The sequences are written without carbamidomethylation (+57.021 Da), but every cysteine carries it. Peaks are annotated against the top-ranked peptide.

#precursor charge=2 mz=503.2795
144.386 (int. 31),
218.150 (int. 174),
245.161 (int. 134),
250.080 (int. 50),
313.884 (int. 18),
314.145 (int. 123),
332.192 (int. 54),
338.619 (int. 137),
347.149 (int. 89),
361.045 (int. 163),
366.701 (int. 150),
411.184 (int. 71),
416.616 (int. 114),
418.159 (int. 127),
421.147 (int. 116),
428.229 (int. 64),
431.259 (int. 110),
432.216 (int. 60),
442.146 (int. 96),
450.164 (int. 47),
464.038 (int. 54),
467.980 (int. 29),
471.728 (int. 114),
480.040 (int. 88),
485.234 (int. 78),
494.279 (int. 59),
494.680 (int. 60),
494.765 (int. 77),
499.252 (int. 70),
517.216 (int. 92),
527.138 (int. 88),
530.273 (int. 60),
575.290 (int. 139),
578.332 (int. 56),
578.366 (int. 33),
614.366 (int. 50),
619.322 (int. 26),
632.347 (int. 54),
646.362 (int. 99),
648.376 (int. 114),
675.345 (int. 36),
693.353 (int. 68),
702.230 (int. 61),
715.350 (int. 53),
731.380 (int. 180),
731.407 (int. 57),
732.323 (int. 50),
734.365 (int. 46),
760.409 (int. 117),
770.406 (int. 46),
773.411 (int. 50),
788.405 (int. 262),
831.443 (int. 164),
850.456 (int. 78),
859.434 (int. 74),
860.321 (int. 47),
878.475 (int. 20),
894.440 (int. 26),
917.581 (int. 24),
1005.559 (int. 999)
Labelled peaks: 218.15 y2 +AK; 332.19 y4 +GG; 431.26 y5 +V; 578.33 y6 +F; 428.23 b4; 575.29 b5 +F; 731.38 b7 +VG; 788.41 b8 +G; 859.43 b9 +A; 770.41 b8-18; 760.41 a8; 831.44 a9; 494.28 prec-18(2+); 494.77 prec-17(2+)
Putative IDs: {"RAAQ[Deamidated]FVGGAK": 0.95}
Modifications: deamidation on Q4
Calculated monoisotopic mass: 1004.5403 Da
Mass error: +4.1 ppm
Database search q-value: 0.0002
Protein match: Large ribosomal subunit protein uL4 (rplD, B8H4D5)
Protein positions: 79-88
Organism: Caulobacter vibrioides
Residues whose order the peaks leave open: R1-Q4

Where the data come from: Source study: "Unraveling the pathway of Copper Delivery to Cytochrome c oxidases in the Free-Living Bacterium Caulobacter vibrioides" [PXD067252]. Organism(s): Caulobacter vibrioides NA1000. The sample was digested using trypsin. The mass spectrometer was timsTOF Pro.